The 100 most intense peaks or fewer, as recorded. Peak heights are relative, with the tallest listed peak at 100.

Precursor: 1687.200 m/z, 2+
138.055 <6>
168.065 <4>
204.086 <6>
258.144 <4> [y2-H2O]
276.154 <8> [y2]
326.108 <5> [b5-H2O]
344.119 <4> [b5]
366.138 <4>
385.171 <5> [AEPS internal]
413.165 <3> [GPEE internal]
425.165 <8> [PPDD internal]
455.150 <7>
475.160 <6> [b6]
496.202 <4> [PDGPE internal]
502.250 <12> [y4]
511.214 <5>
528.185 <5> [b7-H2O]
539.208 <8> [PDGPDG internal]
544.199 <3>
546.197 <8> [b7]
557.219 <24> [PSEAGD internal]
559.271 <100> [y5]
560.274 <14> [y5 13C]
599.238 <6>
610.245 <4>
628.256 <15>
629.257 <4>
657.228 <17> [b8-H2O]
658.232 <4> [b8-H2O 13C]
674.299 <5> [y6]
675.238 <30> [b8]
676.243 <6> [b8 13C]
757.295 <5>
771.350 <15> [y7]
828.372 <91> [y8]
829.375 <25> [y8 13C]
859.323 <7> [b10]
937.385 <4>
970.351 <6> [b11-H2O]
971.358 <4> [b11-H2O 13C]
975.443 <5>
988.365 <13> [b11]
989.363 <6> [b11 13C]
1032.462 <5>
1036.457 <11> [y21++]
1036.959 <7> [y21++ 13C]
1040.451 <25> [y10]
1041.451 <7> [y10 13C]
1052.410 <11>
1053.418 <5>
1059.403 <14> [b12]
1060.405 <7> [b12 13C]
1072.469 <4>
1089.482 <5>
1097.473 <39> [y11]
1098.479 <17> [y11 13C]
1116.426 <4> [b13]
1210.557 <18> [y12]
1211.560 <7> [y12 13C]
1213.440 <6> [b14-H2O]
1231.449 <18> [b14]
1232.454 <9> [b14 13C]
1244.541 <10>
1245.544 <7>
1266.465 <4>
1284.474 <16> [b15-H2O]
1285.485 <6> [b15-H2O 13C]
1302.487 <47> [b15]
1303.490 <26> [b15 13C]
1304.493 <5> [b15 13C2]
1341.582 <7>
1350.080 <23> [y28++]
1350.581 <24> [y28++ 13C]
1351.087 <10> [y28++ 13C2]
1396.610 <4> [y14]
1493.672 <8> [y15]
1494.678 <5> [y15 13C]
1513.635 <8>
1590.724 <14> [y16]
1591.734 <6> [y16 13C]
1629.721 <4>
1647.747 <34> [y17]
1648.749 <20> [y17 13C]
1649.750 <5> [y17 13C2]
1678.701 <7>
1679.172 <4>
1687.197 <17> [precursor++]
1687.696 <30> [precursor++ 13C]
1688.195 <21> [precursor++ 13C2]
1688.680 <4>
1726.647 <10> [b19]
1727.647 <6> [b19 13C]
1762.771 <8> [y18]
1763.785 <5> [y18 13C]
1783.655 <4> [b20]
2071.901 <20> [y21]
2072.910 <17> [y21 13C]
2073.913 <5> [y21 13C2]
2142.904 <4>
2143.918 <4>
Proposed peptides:
* GGGGDMAEPSEAGDAPPDDGPPGELGPDGPDGPEEK (secure)
Calculated monoisotopic mass: 3372.3848 Da; Bonds covered: 24 of 35; Neutral mass: 3372.385 Da; Stretches of unproven order: G1-D5, P9-S10, P16-D18, G23-E24, P27-D28, P33-E34, E35-K36

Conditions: Sample origin: Homo sapiens. Sample details: method: strong cation exchange fractionation; extract: strong cation exchange peptide fraction; fraction: SCX fraction 2. Proteins were cut into peptides with trypsin. Fragment ions were generated by HCD.